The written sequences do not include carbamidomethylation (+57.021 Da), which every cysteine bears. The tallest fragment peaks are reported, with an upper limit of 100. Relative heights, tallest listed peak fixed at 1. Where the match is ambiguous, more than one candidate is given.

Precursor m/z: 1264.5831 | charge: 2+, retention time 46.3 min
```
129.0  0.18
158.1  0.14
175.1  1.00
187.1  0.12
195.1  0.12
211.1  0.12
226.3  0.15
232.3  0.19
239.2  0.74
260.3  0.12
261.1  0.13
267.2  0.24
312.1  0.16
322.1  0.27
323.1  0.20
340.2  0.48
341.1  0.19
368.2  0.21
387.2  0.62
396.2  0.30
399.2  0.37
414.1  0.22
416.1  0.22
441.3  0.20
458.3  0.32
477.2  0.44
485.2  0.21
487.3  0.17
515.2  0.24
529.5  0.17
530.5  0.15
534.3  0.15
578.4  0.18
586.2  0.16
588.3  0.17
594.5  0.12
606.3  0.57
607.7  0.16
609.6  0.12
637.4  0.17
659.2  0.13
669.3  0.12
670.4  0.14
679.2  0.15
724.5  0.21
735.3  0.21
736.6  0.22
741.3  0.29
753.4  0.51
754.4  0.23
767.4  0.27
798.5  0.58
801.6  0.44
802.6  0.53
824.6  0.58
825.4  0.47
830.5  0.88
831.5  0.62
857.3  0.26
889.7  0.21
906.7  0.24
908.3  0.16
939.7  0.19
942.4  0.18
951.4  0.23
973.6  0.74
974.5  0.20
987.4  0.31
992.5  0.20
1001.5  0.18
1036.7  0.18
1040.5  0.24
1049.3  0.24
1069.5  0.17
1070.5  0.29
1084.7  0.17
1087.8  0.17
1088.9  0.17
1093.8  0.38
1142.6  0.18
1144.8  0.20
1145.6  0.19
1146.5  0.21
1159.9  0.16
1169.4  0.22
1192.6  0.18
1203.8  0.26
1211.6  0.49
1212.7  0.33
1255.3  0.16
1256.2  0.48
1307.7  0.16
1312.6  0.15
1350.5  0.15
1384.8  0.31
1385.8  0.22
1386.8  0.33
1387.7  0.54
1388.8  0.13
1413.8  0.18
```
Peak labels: 175.1 (y1 +R), 387.2 (y3 +PD), 458.3 (y4 +A), 741.3 (y6 +PW), 1211.6 (y11), 1312.6 (y12 +T), 1413.8 (y13 +T), 239.2 (b2 +TH), 340.2 (b3 +T), 477.2 (b4 +H), 606.3 (b5 +E), 753.4 (b6 +F), 824.6 (b7 +A), 987.4 (b8 +Y), 158.1 (y1-17), 441.3 (y4-17), 322.1 (b3-18), 588.3 (b5-18), 735.3 (b6-18), 211.1 (a2), 754.4 (b6 iso1), 1212.7 (y11 iso1)
Putative peptide: THTHEFAYGATTPTTGNPWAPDR
Chance of being right: 99%
Chemical formula: C112H158N32O36 | Error: -0.0 ppm | Matched intensity: 31% | Bonds covered: 14 of 22 | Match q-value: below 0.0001 | Precursor neutral mass: 2527.152 Da

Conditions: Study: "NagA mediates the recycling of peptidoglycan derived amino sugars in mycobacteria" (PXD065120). The biological material was derived from Mycolicibacterium smegmatis. Sample conditions: material: whole cells; medium: Middlebrook 7H9; time: mid-exponential phase (OD600 0.8); genotype: wild type. Peptides were generated by digestion with trypsin. The instrument was Orbitrap Fusion. Fragment tolerance: 0.5 m/z.